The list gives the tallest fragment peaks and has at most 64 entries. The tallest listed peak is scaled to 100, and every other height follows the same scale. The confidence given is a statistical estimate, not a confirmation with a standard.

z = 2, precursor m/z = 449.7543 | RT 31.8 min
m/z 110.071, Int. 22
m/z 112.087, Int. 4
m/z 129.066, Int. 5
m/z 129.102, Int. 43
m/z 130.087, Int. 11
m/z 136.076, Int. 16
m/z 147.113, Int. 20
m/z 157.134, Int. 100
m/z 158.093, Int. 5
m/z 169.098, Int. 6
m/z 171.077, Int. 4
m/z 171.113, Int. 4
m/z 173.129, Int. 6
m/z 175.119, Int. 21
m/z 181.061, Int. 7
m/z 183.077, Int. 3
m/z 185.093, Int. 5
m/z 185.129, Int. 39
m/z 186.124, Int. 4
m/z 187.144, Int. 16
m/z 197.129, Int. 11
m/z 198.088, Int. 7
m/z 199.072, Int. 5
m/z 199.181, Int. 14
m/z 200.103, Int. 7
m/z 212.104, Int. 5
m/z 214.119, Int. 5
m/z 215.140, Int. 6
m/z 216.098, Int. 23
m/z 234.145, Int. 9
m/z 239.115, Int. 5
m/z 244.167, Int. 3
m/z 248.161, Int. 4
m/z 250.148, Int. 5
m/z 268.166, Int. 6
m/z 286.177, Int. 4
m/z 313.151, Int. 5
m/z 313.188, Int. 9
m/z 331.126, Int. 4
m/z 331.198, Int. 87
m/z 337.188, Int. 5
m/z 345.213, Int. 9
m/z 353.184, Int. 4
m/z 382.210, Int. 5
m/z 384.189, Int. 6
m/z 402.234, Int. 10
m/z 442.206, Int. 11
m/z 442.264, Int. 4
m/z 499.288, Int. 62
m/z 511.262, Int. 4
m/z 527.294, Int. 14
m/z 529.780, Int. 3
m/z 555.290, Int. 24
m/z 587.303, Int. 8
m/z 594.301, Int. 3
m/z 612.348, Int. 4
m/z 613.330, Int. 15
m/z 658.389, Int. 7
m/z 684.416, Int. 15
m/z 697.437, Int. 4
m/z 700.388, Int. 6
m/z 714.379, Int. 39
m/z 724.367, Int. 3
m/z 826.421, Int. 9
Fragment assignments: y1 at 147.113, y2 at 234.145, y3 at 331.198, y4 at 402.234, y5 at 499.288, y5++ at 250.148, y6 at 613.330, y7 at 714.379, b2 at 185.129, b3 at 286.177, y1-H2O at 129.102, y1-NH3 at 130.087, y3-H2O at 313.188, b3-H2O at 268.166, b4-H2O at 382.210, a2 at 157.134, internal PA at 169.098, internal PS at 185.093, internal LT-CO at 187.144, internal LT-H2O at 197.129, internal TN-H2O at 198.088, internal NP at 212.104, internal LT at 215.140, internal TN at 216.098, internal TNP at 313.151, internal PAPS at 353.184, internal TNPA at 384.189
Call: ALTNPAPSK - 0.99
Modified residues: none; Molecular formula: C39H67N11O13; Theoretical neutral mass: 897.4920 Da; Precursor error: +2.3 ppm; Matched intensity: 67%; Cleavages seen: 7 of 8; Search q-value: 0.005; Protein match: Mitochondrial antiviral-signaling protein (MAVS, Q7Z434); Position in protein: 340-348; Termini: one end was not made by the enzyme

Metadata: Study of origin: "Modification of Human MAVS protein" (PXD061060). The sample was obtained from Homo sapiens. The proteins underwent trypsin digestion. Note that the data were acquired on Orbitrap Exploris 480 with HCD fragmentation.